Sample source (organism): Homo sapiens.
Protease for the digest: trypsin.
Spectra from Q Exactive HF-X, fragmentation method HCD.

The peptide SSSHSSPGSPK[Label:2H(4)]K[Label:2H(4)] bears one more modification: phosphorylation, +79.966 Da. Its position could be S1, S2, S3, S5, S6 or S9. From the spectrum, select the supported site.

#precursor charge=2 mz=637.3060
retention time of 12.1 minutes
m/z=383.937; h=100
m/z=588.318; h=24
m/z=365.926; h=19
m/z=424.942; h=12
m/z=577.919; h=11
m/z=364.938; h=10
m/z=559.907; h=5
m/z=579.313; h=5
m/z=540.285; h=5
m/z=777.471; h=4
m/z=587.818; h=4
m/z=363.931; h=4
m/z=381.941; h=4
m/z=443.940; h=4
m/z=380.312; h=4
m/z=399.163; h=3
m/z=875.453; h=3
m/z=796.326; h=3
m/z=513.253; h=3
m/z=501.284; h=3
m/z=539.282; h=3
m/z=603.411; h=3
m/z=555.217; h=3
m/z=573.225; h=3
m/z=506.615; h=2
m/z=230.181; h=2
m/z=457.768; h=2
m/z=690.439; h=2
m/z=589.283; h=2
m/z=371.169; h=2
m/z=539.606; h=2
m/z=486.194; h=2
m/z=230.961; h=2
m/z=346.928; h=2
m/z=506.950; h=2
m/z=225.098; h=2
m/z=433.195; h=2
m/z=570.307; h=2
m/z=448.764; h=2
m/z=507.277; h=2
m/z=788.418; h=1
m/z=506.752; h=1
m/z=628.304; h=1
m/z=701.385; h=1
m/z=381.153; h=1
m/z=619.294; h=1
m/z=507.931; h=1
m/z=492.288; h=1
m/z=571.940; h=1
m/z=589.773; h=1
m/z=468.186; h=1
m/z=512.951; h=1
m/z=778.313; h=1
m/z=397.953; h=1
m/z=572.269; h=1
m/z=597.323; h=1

So it is S9: SSSHSSPGS[Phospho]PK[Label:2H(4)]K[Label:2H(4)]. Ion evidence (b6 at 573.225 and y6 at 701.385) fits S9, not S6. The fragment evidence, b5 at 486.194, b6 at 573.225 and y7 at 788.418, agrees with S9 but not with S5. The observation of b4 at 399.163, b6 at 573.225 and y8 at 875.453 is consistent with S9 and inconsistent with S3.

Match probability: 99%
Peaks accounted for: 588.318 prec-H3PO4++, 777.471 y8-H3PO4, 380.312 y3, 399.163 b4, 875.453 y8, 796.326 b9-H3PO4, 513.253 b11-H3PO4++, 501.284 y10-H3PO4++, 603.411 y6-H3PO4, 555.217 b6-H2O, 573.225 b6, 457.768 y9-H3PO4++, 690.439 y7-H3PO4, 371.169 a4, 486.194 b5, 788.418 y7, 506.752 y9++, 628.304 prec-H2O++, 701.385 y6, 381.153 b4-H2O, 468.186 b5-H2O